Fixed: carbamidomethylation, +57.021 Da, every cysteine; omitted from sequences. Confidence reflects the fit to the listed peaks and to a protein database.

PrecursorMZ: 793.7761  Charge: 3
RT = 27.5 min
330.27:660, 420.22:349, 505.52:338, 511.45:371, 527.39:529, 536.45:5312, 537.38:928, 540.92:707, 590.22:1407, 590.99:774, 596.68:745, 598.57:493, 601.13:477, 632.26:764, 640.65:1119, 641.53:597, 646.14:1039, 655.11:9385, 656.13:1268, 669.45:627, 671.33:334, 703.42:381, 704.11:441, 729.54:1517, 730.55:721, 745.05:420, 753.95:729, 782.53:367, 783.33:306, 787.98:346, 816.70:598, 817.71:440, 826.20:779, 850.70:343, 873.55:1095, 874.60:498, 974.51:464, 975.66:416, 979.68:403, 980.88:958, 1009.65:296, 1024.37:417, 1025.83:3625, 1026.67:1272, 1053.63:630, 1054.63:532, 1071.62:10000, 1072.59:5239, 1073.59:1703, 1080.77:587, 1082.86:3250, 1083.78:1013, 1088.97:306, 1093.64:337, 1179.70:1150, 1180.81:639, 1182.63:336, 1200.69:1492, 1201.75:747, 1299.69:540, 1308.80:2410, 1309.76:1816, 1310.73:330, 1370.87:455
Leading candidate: SKNPELKVIAVEPTGSPVLSEGK - tentative, 50%; or SKNPEIKVIAVEPTGSPVLSEGK - tentative, 50%
The I/L forms fit the peaks equally well.
Measured neutral mass: 2378.306 Da
Interpreted peaks (top candidate): 1071.62 = y11; 655.11 = b12^2+; 536.45 = y11^2+; 1072.59 = y11 isotope; 1025.83 = y20^2+; 1082.86 = y21^2+; 1308.80 = b12; 1309.76 = b12 isotope; 729.54 = y7; 1200.69 = y12; 590.22 = b11^2+; 1179.70 = b11; 873.55 = y9; 980.88 = b19^2+; 826.20 = b16^2+; 1201.75 = y12 isotope; 753.95 = b14^2+; 730.55 = y7 isotope; 540.92 = b10^2+; 330.27 = b3; 1180.81 = b11 isotope; 1053.63 = y11-18; 669.45 = b6; 1080.77 = b10; 1299.69 = y13; 974.51 = y10; 1370.87 = y14; 703.42 = b13^2+; 782.53 = b15^2+; 420.22 = y4; 505.52 = b9^2+; 1182.63 = y12-18; 1009.65 = b9

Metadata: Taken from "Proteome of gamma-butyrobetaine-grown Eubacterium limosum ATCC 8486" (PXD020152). Species sampled: Eubacterium limosum. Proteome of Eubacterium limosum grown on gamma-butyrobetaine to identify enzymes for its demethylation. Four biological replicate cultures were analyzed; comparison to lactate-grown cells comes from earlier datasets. The sample: strain: ATCC 8486; genome: CP019962.1; material: cells; treatment: gamma-butyrobetaine as growth substrate; dose: 50 mM; medium: defined anaerobic low salt medium. Digested with trypsin. Spectra from Orbitrap Fusion. Fragments were measured at unit resolution, so match them within 0.5 m/z.